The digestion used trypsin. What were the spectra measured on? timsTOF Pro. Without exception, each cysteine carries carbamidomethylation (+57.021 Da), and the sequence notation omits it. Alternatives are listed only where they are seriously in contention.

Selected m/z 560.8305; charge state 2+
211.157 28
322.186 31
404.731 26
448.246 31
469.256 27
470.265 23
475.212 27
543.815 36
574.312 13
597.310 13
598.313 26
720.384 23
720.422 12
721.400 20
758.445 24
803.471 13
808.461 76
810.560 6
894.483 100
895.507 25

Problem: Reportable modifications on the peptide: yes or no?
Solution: Modifications to report: none.

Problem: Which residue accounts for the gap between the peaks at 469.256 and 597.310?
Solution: The two peaks differ by 128.054; this matches glutamine (Q), residue mass 128.059.

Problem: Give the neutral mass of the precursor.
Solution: 1119.646 Da; that is (m/z − 1.00728) times 2.

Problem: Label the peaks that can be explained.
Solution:
322.186: y2 +FR
469.256: y3 +F
597.310: y4 +Q
894.483: y7 +SPI

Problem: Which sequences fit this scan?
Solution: LLSPIQFFR (99%)